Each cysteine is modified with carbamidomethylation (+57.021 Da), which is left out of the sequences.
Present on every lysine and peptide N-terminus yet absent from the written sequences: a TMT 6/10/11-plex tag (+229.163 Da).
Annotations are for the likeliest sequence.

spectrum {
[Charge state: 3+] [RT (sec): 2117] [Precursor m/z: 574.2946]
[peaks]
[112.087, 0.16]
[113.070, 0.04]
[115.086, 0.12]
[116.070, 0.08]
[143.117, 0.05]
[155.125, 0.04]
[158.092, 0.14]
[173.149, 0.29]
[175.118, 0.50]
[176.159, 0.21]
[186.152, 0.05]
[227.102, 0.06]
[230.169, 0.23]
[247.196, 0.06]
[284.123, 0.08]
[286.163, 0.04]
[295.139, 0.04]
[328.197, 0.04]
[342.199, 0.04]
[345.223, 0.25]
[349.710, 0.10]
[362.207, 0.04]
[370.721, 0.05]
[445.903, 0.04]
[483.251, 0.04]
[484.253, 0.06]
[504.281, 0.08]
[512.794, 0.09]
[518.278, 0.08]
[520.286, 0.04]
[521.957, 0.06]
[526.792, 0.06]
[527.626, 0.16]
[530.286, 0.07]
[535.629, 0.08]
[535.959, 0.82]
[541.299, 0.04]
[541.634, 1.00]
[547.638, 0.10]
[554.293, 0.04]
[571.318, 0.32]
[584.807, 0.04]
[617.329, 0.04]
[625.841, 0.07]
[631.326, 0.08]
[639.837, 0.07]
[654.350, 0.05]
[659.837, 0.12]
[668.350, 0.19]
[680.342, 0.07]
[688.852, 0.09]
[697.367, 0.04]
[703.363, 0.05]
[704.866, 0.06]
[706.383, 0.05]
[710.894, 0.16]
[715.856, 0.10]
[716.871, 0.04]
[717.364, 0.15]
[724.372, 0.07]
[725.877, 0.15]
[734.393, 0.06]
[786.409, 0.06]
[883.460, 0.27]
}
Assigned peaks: 112.087 imm R-NH3, 158.092 y1-NH3, 175.118 y1, 230.169 intact tag, 284.123 PEG internal, 286.163 y5 2+, 328.197 y3-NH3, 345.223 y3, 370.721 b4-H3PO4 2+, 520.286 y9 2+, 526.792 b7-H3PO4 2+, 541.634 prec-H3PO4 3+, 554.293 y5-NH3, 571.318 y5, 584.807 y10 2+, 639.837 b9-H3PO4 2+, 668.350 b10-H3PO4 2+, 786.409 y7, 883.460 y8
Call: S[Phospho]RERPSQPEGLR
Confidence in the match: 0.99
Elemental formula: C65[13C]4H119N23[15N]O25P | Precursor mass error: -0.0 ppm | Cleavages seen: 7 of 11 | Precursor neutral mass: 1719.862 Da

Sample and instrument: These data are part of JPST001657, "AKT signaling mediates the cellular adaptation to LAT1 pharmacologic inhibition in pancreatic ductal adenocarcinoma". Species sampled: Homo sapiens. The protein sample was treated with trypsin for digestion. The peptides were measured on Q Exactive.